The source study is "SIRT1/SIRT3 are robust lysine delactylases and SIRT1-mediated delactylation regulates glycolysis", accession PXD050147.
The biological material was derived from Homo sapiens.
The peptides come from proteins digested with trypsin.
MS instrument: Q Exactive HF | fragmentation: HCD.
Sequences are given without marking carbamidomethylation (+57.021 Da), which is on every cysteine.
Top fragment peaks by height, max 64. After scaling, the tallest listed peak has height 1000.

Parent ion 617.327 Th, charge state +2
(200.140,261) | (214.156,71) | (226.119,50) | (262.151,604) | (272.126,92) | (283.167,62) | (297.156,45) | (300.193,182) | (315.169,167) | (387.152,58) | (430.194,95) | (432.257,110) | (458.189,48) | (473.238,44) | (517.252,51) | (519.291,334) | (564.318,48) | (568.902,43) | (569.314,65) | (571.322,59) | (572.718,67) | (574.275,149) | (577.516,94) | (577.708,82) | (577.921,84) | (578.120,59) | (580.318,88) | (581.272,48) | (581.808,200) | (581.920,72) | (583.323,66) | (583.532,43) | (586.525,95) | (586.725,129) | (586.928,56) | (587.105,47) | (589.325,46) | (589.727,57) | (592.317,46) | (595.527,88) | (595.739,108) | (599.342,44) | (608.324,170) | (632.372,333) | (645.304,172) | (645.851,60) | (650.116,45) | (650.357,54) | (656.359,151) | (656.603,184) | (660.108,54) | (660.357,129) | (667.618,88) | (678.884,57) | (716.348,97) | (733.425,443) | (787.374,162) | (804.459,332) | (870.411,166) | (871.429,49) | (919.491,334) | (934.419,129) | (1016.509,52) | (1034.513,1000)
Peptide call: AKDDATLSGK(+72.02)R (75%); else anything else (25%)
Neutral mass: 1232.639 Da
Interpreted peaks:
200.140 → b2
297.156 → b3-H2O
315.169 → b3
430.194 → b4
432.257 → y3
519.291 → y4
581.808 → y10²⁺
608.324 → parent-H2O²⁺
632.372 → y5
733.425 → y6
804.459 → y7
919.491 → y8
1016.509 → y9-H2O
1034.513 → y9